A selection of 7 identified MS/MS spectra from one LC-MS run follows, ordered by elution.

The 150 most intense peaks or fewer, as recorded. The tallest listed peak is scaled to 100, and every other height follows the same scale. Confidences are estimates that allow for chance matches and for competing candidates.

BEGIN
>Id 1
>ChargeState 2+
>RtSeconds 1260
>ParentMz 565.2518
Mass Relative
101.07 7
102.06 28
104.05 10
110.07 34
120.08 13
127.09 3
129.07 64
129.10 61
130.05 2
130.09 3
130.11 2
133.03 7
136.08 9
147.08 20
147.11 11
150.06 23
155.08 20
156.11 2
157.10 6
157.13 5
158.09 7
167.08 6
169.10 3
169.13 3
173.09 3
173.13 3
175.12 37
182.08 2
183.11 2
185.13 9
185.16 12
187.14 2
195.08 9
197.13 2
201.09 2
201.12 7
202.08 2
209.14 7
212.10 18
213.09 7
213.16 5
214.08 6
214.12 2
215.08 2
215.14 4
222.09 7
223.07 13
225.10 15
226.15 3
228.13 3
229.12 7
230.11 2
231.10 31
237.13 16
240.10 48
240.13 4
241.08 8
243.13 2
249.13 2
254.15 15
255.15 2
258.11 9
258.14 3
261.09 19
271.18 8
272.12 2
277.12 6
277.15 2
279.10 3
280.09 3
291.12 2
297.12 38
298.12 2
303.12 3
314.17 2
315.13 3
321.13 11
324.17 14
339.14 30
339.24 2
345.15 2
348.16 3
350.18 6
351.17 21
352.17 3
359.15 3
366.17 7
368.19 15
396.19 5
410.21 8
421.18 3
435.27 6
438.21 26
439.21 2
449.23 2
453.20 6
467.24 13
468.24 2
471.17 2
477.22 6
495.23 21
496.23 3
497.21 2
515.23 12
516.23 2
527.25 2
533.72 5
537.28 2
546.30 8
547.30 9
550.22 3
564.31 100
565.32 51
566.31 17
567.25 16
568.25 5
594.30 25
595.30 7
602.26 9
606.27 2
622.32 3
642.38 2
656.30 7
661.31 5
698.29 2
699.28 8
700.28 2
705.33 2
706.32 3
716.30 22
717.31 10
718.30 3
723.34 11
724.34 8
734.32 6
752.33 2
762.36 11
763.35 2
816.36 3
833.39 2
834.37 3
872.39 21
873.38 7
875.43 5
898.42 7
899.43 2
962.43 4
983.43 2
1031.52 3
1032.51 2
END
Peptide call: EQGVNSHVEM (99%)
Matched intensity: 31%; Bond coverage: 8 of 9; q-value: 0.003; Cleavage: one end was not made by the enzyme
Annotation: 101.07 imm(Q), 102.06 a1, 104.05 imm(M), 110.07 imm(H), 150.06 y1, 230.11 a2, 240.10 b2-H2O, 241.08 b2-NH3, 258.11 b2, 261.09 y2-H2O, 279.10 y2, 297.12 b3-H2O, 298.12 b3-H2O iso1, 315.13 b3, 321.13 internal-NSH-H2O, 324.17 internal-SHV, 339.14 internal-NSH, 348.16 internal-HVE-H2O, 366.17 internal-HVE, 396.19 b4-H2O, 438.21 internal-VNSH, 439.21 internal-VNSH iso1, 497.21 y4-H2O, 515.23 y4, 516.23 y4 iso1, 602.26 y5, 698.29 y6-H2O, 699.28 y6-NH3, 700.28 y6-NH3 iso1, 716.30 y6, 717.31 y6 iso1, 724.34 a7, 734.32 b7-H2O, 752.33 b7, 833.39 b8-H2O, 834.37 b8-NH3, 872.39 y8, 962.43 b9-H2O, 983.43 y9-NH3

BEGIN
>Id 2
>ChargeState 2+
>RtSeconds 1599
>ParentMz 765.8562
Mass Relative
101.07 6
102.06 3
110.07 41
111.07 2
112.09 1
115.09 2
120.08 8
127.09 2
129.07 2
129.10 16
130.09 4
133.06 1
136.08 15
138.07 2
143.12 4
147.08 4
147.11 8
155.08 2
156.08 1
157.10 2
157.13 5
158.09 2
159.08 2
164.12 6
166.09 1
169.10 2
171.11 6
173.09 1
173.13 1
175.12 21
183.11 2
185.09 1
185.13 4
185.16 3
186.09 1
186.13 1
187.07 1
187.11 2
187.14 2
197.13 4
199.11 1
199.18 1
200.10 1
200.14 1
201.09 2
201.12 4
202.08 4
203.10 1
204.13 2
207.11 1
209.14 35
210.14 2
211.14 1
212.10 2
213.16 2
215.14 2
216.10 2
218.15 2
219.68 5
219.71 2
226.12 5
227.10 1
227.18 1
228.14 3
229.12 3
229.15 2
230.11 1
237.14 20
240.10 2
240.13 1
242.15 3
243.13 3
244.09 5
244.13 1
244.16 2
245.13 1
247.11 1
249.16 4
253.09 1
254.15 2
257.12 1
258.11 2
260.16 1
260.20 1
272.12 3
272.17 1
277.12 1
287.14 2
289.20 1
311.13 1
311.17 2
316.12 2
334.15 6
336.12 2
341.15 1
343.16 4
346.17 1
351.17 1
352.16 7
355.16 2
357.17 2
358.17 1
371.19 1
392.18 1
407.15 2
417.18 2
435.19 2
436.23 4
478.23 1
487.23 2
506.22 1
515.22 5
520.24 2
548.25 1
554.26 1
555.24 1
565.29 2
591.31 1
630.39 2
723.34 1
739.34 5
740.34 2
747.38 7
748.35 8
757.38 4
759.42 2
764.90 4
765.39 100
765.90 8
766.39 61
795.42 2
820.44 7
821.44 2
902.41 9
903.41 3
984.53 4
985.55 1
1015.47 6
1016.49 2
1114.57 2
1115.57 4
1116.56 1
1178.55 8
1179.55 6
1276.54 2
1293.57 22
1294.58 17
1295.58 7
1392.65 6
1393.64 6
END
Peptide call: HVDYLYANSYER with an M+1 precursor (99%)
Matched intensity: 36%; Bond coverage: 8 of 11; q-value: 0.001
Annotation: 102.06 imm(E), 110.07 imm(H), 111.07 imm(H) iso1, 112.09 imm(R-NH3), 136.08 imm(Y), 158.09 y1-NH3, 175.12 y1, 186.09 internal-AN, 202.08 internal-NS, 209.14 a2, 210.14 a2 iso1, 237.14 b2, 287.14 y2-NH3, 334.15 b3-H2O, 352.16 b3, 392.18 internal-DYL, 487.23 a4, 515.22 b4, 554.26 y4, 555.24 internal-DYLY, 739.34 y6, 740.34 y6 iso1, 902.41 y7, 903.41 y7 iso1, 1015.47 y8, 1178.55 y9, 1179.55 y9 iso1, 1276.54 y10-NH3, 1293.57 y10, 1294.58 y10 iso1, 1295.58 y10 iso2, 1392.65 y11

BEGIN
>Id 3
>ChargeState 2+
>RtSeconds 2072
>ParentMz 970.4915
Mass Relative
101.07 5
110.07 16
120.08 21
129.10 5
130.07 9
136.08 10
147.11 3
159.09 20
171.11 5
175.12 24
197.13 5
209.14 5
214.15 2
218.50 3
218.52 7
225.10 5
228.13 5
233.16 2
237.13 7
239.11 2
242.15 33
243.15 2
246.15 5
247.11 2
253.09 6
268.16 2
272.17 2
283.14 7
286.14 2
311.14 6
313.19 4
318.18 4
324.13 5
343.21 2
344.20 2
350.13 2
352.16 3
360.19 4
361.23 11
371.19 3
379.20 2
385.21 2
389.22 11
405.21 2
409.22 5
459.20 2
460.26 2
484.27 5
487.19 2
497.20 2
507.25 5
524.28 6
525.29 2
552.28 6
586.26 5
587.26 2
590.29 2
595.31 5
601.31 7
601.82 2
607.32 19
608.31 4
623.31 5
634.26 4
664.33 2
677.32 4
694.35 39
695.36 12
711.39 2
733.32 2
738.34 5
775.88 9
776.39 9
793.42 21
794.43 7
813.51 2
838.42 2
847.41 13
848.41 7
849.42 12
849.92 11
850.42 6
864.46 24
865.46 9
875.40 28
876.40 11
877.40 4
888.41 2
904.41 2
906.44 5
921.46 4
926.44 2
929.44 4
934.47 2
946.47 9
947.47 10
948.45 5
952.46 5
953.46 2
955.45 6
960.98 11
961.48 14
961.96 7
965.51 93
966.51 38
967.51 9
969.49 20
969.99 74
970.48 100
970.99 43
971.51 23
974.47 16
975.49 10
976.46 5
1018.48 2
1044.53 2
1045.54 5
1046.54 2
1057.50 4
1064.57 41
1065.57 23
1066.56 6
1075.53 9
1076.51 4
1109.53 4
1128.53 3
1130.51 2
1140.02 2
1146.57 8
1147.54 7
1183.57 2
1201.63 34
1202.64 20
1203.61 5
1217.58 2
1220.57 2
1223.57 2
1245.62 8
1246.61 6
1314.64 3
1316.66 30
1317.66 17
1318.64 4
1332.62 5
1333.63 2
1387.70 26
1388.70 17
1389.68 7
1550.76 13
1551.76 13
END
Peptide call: AGLFYADHVTAVSPTYAR with an M+1 precursor (99%)
Matched intensity: 68%; Bond coverage: 15 of 17; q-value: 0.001
Annotation: 101.07 a2, 110.07 imm(H), 120.08 imm(F), 136.08 imm(Y), 171.11 internal-GL, 175.12 y1, 209.14 internal-HV-CO, 214.15 a3, 225.10 internal-DH-CO, 237.13 internal-HV, 242.15 b3, 243.15 b3 iso1, 246.15 y2, 253.09 internal-DH, 283.14 internal-FY-CO, 286.14 internal-SPT, 311.14 internal-FY, 324.13 internal-ADH, 352.16 internal-DHV, 361.23 a4, 385.21 internal-VSPT, 389.22 b4, 409.22 y3, 487.19 internal-YADH, 524.28 y10-NH3++, 552.28 b5, 590.29 y5-NH3, 601.31 y11++, 601.82 y11++ iso1, 607.32 y5, 623.31 b6, 677.32 y6-NH3, 694.35 y6, 695.36 y6 iso1, 738.34 b7, 775.88 y14++, 776.39 y7-NH3, 793.42 y7, 794.43 y7 iso1, 838.42 b16-H2O++, 847.41 b16++, 849.42 y15++, 849.92 y15++ iso1, 850.42 y15++ iso2, 864.46 y8, 865.46 y8 iso1, 875.40 b8, 876.40 b8 iso1, 934.47 y17++, 946.47 a9, 947.47 a9 iso1, 960.98 prec-H2O++, 961.48 prec-H2O++ iso1, 965.51 y9, 966.51 y9 iso1, 967.51 y9 iso2, 969.99 prec++, 974.47 b9, 1057.50 b10-H2O, 1064.57 y10, 1065.57 y10 iso1, 1075.53 b10, 1128.53 b11-H2O, 1146.57 b11, 1201.63 y11, 1202.64 y11 iso1, 1245.62 b12, 1314.64 b13-H2O, 1316.66 y12, 1317.66 y12 iso1, 1387.70 y13, 1388.70 y13 iso1, 1550.76 y14, 1551.76 y14 iso1

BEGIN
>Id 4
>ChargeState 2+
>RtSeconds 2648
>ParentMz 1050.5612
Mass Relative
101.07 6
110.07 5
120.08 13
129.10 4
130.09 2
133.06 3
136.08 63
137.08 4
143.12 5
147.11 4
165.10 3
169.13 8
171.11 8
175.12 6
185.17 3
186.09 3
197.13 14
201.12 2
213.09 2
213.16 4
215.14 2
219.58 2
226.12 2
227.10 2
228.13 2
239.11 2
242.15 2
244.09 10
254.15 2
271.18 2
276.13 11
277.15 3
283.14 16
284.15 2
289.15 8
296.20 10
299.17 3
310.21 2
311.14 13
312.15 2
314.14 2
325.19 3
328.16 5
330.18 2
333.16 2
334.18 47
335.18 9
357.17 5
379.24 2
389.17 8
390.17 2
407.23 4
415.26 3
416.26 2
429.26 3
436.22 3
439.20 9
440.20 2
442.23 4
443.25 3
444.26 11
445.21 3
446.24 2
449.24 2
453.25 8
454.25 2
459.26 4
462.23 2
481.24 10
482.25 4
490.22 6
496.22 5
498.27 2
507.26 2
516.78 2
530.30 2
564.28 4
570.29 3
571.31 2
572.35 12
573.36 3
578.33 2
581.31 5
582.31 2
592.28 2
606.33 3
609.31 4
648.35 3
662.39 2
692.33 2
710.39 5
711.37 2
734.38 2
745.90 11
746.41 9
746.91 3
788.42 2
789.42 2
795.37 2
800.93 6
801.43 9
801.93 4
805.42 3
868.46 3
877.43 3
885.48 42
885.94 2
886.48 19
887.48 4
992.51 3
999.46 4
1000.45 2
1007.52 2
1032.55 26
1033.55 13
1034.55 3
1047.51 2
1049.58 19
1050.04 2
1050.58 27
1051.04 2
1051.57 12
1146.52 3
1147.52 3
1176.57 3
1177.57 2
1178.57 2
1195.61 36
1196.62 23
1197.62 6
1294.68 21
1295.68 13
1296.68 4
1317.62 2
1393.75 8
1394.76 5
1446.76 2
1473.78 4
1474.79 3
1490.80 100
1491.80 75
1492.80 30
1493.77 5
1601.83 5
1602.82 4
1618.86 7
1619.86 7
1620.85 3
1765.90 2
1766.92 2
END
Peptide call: GIYFQPVVYFPSEKPTAR with an M+1 precursor (99%)
Matched intensity: 74%; Bond coverage: 13 of 17; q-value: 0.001
Annotation: 101.07 imm(Q), 120.08 imm(F), 136.08 imm(Y), 137.08 imm(Y) iso1, 143.12 a2, 169.13 internal-PV-CO, 171.11 b2, 175.12 y1, 197.13 internal-PV, 226.12 internal-QP, 276.13 internal-FQ, 277.15 internal-IY, 283.14 internal-YF-CO, 284.15 internal-YF-CO iso1, 296.20 internal-PVV, 311.14 internal-YF, 312.15 internal-YF iso1, 314.14 internal-PSE, 325.19 internal-QPV, 330.18 y3-NH3, 334.18 b3, 335.18 b3 iso1, 439.20 internal-YFQ, 440.20 internal-YFQ iso1, 442.23 internal-PSEK, 444.26 y4, 453.25 a4, 454.25 a4 iso1, 459.26 internal-PVVY, 481.24 b4, 482.25 b4 iso1, 507.26 internal-VYFP, 516.78 y9++, 572.35 y5, 573.36 y5 iso1, 581.31 a5, 582.31 a5 iso1, 592.28 b5-NH3, 606.33 internal-PVVYF, 609.31 b5, 745.90 y13++, 746.41 y13++ iso1, 746.91 y13++ iso2, 788.42 y7, 789.42 y7 iso1, 800.93 y14-H2O++, 801.43 y14-H2O++ iso1, 801.93 y14-H2O++ iso2, 868.46 y8-NH3, 885.48 y8, 886.48 y8 iso1, 887.48 y8 iso2, 1032.55 y9, 1033.55 y9 iso1, 1195.61 y10, 1196.62 y10 iso1, 1197.62 y10 iso2, 1294.68 y11, 1295.68 y11 iso1, 1296.68 y11 iso2, 1393.75 y12, 1394.76 y12 iso1, 1473.78 y13-NH3, 1474.79 y13-NH3 iso1, 1490.80 y13, 1491.80 y13 iso1, 1492.80 y13 iso2, 1601.83 y14-NH3, 1618.86 y14, 1619.86 y14 iso1

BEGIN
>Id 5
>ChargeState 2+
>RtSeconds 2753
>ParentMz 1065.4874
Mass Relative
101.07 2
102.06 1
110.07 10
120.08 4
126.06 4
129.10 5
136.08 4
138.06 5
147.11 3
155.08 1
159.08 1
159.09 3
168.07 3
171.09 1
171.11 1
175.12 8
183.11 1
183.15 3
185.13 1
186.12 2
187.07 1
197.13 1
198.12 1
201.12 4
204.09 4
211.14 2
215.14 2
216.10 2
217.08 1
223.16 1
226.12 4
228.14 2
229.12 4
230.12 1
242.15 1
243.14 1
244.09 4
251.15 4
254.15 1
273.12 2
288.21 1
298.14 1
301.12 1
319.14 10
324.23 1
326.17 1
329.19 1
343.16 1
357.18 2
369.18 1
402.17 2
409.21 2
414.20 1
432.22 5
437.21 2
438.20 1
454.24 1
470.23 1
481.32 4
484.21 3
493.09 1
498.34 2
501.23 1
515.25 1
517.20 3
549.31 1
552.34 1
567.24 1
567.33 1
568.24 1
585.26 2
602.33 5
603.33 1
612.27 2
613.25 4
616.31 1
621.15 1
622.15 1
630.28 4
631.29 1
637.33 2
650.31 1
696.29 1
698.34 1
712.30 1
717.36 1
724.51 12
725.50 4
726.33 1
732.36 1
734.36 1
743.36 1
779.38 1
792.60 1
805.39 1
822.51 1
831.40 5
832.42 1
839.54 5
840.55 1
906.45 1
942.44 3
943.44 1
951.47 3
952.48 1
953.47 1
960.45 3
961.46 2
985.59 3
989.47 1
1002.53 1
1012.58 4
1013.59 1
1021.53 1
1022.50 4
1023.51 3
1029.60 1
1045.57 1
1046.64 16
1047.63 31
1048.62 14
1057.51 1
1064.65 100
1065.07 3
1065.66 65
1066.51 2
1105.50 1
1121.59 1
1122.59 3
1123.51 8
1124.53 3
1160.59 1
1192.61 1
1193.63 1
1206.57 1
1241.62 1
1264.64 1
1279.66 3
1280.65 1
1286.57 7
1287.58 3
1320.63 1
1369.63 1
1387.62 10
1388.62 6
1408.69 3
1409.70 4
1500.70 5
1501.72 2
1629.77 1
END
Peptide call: IDTGNELTYYENDGILHY (99%)
Matched intensity: 22%; Bond coverage: 12 of 17; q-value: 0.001; Cleavage: one end was not made by the enzyme
Annotation: 102.06 imm(E), 110.07 imm(H), 136.08 imm(Y), 201.12 a2, 229.12 b2, 273.12 internal-TGN, 301.12 internal-GNE, 319.14 y2, 357.18 internal-NEL, 369.18 b4-H2O, 402.17 internal-TGNE, 414.20 internal-GNEL, 432.22 y3, 484.21 b5-NH3, 501.23 b5, 602.33 y5, 603.33 y5 iso1, 612.27 b6-H2O, 613.25 b6-NH3, 630.28 b6, 631.29 b6 iso1, 717.36 y6, 726.33 b7-NH3, 743.36 b7, 831.40 y7, 942.44 y8-H2O, 943.44 y8-H2O iso1, 960.45 y8, 961.46 y8 iso1, 989.47 b9-H2O, 1105.50 y9-H2O, 1123.51 y9, 1286.57 y10, 1369.63 y11-H2O, 1387.62 y11, 1388.62 y11 iso1, 1500.70 y12, 1629.77 y13

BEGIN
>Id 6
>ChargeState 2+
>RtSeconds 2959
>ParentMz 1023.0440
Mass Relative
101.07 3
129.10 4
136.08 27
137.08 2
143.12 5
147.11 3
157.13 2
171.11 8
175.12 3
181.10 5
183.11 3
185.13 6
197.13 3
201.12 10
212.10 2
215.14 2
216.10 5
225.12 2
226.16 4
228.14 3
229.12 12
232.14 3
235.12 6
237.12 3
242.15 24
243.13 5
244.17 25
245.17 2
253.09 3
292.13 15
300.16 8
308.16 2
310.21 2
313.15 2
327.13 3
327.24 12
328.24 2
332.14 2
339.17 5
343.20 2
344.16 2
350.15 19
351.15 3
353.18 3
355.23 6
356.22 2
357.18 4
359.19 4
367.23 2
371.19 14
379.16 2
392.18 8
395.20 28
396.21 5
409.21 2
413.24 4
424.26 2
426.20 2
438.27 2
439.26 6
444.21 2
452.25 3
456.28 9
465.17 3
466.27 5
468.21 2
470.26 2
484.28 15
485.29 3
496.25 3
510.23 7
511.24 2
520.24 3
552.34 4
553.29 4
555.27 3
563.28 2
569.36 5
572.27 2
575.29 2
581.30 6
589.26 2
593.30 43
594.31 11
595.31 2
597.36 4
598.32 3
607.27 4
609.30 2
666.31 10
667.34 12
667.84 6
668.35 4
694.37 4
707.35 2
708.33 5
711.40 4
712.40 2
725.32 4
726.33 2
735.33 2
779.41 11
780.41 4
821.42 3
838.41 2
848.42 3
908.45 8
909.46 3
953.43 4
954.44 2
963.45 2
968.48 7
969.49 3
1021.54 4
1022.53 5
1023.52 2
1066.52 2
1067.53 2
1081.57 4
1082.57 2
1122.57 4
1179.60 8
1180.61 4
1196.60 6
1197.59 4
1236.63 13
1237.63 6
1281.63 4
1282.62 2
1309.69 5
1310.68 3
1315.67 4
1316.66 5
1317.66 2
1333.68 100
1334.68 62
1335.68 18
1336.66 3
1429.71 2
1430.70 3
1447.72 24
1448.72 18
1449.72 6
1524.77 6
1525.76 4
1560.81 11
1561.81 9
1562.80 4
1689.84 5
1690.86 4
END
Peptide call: LAGLELNPGGTLELGVDYGR with an M+1 precursor (99%)
Matched intensity: 62%; Bond coverage: 16 of 19; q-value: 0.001
Annotation: 136.08 imm(Y), 137.08 imm(Y) iso1, 143.12 internal-GL-CO, 157.13 a2, 171.11 internal-GL, 175.12 y1, 185.13 b2, 197.13 internal-TL-H2O, 212.10 internal-NP, 215.14 internal-TL, 216.10 internal-GGT, 225.12 internal-LE-H2O, 228.14 internal-LN, 232.14 y2, 242.15 b3, 243.13 internal-LE, 300.16 internal-GLE, 313.15 internal-PGGT, 327.24 a4, 328.24 a4 iso1, 339.17 internal-ELN-H2O, 355.23 b4, 356.22 internal-LEL, 357.18 internal-ELN, 371.19 internal-AGLE, 395.20 y3, 396.21 y3 iso1, 413.24 internal-GLEL, 456.28 a5, 466.27 b5-H2O, 470.26 internal-LELN, 484.28 b5, 510.23 y4, 569.36 a6, 581.30 y11-H2O++, 597.36 b6, 609.30 y5, 667.34 y13++, 667.84 y13++ iso1, 668.35 y13++ iso2, 694.37 b7-NH3, 711.40 b7, 712.40 b7 iso1, 779.41 y7, 780.41 y7 iso1, 908.45 y8, 909.46 y8 iso1, 1022.53 prec++, 1122.57 y10, 1179.60 y11, 1180.61 y11 iso1, 1236.63 y12, 1237.63 y12 iso1, 1315.67 y13-H2O, 1316.66 y13-NH3, 1317.66 y13-NH3 iso1, 1333.68 y13, 1334.68 y13 iso1, 1335.68 y13 iso2, 1429.71 y14-H2O, 1430.70 y14-NH3, 1447.72 y14, 1448.72 y14 iso1, 1449.72 y14 iso2, 1560.81 y15, 1561.81 y15 iso1, 1689.84 y16

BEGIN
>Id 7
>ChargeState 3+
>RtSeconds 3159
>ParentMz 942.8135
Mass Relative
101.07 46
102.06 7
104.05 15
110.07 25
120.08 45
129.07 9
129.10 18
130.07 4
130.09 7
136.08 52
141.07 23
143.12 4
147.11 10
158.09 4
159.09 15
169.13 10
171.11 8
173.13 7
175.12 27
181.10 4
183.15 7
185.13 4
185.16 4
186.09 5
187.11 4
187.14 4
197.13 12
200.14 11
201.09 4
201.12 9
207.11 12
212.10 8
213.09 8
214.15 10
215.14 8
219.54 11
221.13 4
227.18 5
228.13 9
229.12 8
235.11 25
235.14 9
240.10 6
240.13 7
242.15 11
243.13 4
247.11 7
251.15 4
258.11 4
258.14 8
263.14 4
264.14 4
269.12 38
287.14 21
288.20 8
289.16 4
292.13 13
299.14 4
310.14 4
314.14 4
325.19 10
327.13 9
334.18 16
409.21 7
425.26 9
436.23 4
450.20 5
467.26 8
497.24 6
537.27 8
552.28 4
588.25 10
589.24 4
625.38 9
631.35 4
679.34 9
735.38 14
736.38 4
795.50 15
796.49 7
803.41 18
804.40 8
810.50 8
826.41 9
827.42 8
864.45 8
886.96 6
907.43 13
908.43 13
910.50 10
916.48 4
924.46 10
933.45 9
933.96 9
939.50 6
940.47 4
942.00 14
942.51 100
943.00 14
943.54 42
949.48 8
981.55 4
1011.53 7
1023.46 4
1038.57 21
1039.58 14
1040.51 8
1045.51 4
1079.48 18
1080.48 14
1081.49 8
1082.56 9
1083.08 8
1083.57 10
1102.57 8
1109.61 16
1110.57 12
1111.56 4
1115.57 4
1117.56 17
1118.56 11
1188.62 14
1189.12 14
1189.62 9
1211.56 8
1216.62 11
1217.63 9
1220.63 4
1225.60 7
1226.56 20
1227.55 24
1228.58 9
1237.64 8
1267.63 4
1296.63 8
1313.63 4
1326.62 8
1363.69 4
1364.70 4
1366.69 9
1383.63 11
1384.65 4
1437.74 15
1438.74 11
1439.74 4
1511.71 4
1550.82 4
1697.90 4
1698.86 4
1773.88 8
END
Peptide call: GTQYPDPVQAAFIAEQAGADGITVHLR with an M+1 precursor (99%)
Matched intensity: 33%; Bond coverage: 16 of 26; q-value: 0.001
Annotation: 101.07 imm(Q), 102.06 imm(E), 110.07 imm(H), 120.08 imm(F), 136.08 imm(Y), 141.07 b2-H2O, 158.09 y1-NH3, 175.12 y1, 269.12 b3-H2O, 287.14 b3, 288.20 y2, 310.14 internal-PDP, 325.19 internal-PVQ, 409.21 internal-PDPV, 425.26 y3, 450.20 b4, 467.26 internal-PVQAA, 537.27 internal-PDPVQ, 625.38 y5, 795.50 y7, 910.50 y8, 981.55 y9, 1038.57 y10, 1039.58 y10 iso1, 1082.56 y21++, 1109.61 y11, 1188.62 y23++, 1189.12 y23++ iso1, 1189.62 y23++ iso2, 1220.63 y12-NH3, 1366.69 y13, 1437.74 y14, 1438.74 y14 iso1, 1439.74 y14 iso2, 1550.82 y15, 1697.90 y16

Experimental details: Digestion enzyme: trypsin. Which instrument? Q Exactive.